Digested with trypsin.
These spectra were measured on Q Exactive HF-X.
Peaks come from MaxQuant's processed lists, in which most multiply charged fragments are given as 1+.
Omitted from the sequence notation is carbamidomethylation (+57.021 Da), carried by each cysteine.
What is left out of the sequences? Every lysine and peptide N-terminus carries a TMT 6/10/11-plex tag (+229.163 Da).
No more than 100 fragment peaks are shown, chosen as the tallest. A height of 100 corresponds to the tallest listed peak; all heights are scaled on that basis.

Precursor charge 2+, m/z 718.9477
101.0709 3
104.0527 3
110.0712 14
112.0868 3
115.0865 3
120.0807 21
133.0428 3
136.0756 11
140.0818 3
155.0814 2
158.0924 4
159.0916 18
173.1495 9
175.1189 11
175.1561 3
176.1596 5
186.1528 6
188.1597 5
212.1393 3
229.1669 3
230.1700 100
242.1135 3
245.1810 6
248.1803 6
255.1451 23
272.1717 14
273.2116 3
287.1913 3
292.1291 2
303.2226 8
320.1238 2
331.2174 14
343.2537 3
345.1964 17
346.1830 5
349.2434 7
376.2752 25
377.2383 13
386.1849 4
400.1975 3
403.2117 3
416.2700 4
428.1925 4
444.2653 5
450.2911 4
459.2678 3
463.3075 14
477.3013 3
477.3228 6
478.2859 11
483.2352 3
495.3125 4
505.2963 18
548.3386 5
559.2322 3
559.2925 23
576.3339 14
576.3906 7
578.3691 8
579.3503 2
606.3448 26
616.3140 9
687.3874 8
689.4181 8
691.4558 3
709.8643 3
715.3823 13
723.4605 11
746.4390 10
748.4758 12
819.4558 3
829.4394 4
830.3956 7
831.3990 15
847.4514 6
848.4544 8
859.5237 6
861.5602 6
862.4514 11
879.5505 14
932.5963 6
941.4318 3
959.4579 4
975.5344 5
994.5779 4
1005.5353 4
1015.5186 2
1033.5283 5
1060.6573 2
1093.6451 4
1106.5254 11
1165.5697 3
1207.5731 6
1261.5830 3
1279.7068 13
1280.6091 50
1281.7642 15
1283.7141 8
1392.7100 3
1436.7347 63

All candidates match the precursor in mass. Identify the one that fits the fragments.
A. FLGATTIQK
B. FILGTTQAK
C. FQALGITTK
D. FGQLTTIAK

The answer is C.

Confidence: almost certain, 99%
Matched peaks: immonium Q = 101.07, immonium F = 120.08, tag ion = 230.17, a1 = 349.24, y1 = 376.28, b1 = 377.24, a2 = 477.30, y2 = 477.32, b2 = 505.30, a3 = 548.34, b3 = 576.33, y3 = 578.37, b4 = 689.42, y4 = 691.46, b5 = 746.44, y5 = 748.48, b6 = 859.52, y6 = 861.56, y7 = 932.60, y8 = 1060.66